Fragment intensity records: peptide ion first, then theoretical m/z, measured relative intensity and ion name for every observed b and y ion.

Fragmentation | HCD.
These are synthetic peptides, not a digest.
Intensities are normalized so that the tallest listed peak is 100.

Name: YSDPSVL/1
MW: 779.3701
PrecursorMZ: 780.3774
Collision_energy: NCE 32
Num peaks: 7
231.170 31 y2
251.103 9 b2
366.130 49 b3
415.255 100 y4
530.282 13 y5
550.214 15 b5
649.283 28 b6

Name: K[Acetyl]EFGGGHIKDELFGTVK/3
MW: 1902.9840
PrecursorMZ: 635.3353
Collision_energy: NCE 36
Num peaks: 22
147.113 75 y1
246.181 31 y2
281.137 6 b5++
300.155 100 b2
347.229 11 y3
378.177 6 b7++
404.250 25 y4
447.224 22 b3
551.319 28 y5
618.288 6 b6
643.859 11 y11++
664.403 9 y6
700.880 9 y13++
729.391 47 y14++
755.347 17 b7
793.445 20 y7
802.925 90 y15++
867.446 29 y16++
908.472 40 y8
1036.567 70 y9
1111.553 7 b10
1149.651 29 y10

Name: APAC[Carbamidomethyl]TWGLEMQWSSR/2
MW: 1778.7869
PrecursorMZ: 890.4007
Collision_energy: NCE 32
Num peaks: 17
169.097 44 b2
175.119 21 y1
240.134 25 b3
262.151 16 y2
349.183 24 y3
400.165 16 b4
535.262 19 y4
663.321 17 y5
794.361 31 y6
854.882 8 y14++
923.404 38 y7
1036.488 21 y8
1093.510 100 y9
1279.589 77 y10
1380.636 45 y11
1540.667 17 y12
1611.704 22 y13

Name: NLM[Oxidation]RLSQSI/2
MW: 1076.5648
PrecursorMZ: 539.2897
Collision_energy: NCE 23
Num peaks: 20
132.102 16 y1
219.134 100 y2
228.134 32 b2
322.681 1 b5++
347.193 18 y3
366.197 4 b6++
375.170 8 b3
430.226 28 b7++
434.225 17 y4
473.742 87 b8++
482.268 21 y8++
531.271 27 b4
547.309 6 y5
644.355 46 b5
703.410 19 y6
731.387 39 b6
850.445 69 y7
859.445 96 b7
946.477 24 b8
963.529 1 y8

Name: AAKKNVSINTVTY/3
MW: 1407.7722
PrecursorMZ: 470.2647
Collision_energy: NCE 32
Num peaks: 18
143.081 6 b2
182.081 100 y1
200.139 2 b4++
283.129 48 y2
306.695 1 b6++
399.271 1 b4
406.753 2 b8++
463.775 9 b9++
513.314 3 b5
514.298 16 b10++
563.833 2 b11++
612.383 6 b6
614.356 5 b12++
669.375 1 y12++
699.415 3 b7
812.499 2 b8
926.542 3 b9
1027.589 2 b10

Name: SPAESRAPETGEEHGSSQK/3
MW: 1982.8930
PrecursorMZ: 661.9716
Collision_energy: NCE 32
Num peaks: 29
147.113 14 y1
185.092 27 b2
256.129 14 b3
322.162 14 y6++
385.172 9 b4
386.683 9 y7++
449.235 5 y4
463.222 9 b9++
479.715 9 y9++
506.257 23 y5
530.239 18 y10++
606.778 9 b12++
643.316 18 y6
699.342 5 b7
739.829 14 b14++
768.340 5 b15++
772.358 9 y7
800.372 32 y15++
811.856 9 b16++
864.893 41 y16++
900.411 100 y17++
901.401 32 y8
919.401 23 b18++
925.437 14 b9
948.938 5 y18++
958.422 9 y9
1059.470 9 y10
1212.549 5 b12
1341.592 5 b13